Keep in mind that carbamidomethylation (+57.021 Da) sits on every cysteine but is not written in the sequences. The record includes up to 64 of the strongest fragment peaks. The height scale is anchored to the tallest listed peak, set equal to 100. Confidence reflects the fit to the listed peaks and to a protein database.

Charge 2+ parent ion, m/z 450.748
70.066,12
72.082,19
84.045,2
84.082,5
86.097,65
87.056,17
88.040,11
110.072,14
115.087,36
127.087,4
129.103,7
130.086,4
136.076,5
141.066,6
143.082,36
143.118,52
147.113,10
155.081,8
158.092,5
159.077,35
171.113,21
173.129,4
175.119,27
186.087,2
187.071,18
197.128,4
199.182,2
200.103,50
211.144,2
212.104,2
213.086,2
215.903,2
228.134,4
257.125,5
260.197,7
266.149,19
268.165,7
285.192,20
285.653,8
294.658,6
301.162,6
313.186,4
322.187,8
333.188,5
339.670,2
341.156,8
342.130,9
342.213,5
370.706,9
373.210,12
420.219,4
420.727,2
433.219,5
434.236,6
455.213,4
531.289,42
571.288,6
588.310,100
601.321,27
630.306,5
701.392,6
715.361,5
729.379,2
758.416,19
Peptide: AAGLGPTSAR
How sure: confident, 99%
Mods: none; Elemental formula: C37H65N13O13; Monoisotopic mass: 899.4825 Da; Intensity explained: 71%; Backbone bonds with an ion: 7 of 9; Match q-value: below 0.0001; Species: Frankia alni; Precursor neutral mass: 899.481 Da; Order not shown by the fragments: S8-A9
Matched peaks: 588.310 [y6]; 86.097 [imm(L/I)]; 143.118 [internal GL-CO]; 200.103 [b3]; 531.289 [y5]; 115.087 [a2]; 143.082 [b2]; 159.077 [internal SA]; 175.119 [y1]; 171.113 [internal GL]; 285.192 [a4]; 758.416 [y8]; 266.149 [y5^2]; 70.066 [imm(P)]; 370.706 [y8-H2O^2]; 285.653 [y6-H2O^2]; 155.081 [internal GP]; 268.165 [internal LGP]; 701.392 [y7]; 294.658 [y6^2]; 571.288 [y6-NH3]; 141.066 [internal SA-H2O]; 434.236 [y4]; 333.188 [y3]; 158.092 [y1-NH3]; 228.134 [internal GLG]; 313.186 [b4]; 127.087 [internal GP-CO]

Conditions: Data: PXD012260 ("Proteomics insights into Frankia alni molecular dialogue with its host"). The sample was prepared from Frankia alni ACN14a. Conditions of this sample: strain: ACN14a. The sample was digested using trypsin. Note that the instrument was Q Exactive.